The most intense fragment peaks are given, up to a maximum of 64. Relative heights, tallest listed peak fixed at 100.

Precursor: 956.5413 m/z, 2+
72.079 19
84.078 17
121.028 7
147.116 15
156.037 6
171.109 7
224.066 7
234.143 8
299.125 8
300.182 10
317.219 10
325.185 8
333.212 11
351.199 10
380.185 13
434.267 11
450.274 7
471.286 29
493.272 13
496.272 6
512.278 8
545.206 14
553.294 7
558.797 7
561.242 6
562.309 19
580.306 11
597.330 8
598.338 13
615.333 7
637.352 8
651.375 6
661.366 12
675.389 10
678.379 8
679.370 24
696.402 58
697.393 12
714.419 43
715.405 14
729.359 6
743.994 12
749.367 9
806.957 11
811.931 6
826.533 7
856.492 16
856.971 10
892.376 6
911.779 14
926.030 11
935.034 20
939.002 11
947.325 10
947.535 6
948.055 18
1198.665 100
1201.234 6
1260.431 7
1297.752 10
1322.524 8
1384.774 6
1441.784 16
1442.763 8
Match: VTVK(carb)GSVPPETVLQTVSK (55%); or (carb)-VTVKGSVPPETVLQTVSK (30%)
The doubt is over which residue is modified.
Protein match: Copper transport protein ATOX1 (L484_018316, W9QGD7)
Location: 42-59
Peak assignments for the first candidate: 1198.67: y11, 696.40: b7-H2O, 714.42: b7, 471.29: b4, 562.31: y5, 72.08: V immonium, 1441.78: y14, 856.49: y16++, 147.12: y1, 697.39: b7-NH3, 434.27: y4, 333.21: y3, 806.96: y15++, 1297.75: y12, 234.14: y2, 597.33: b6-H2O, 947.54: parent-H2O++, 1384.77: y13

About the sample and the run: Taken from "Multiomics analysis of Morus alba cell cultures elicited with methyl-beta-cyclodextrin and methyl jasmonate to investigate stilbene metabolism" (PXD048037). The sample comes from Morus alba. For digestion, trypsin was used. Note that the data were acquired on 6550 iFunnel Q-TOF LC/MS with CID fragmentation.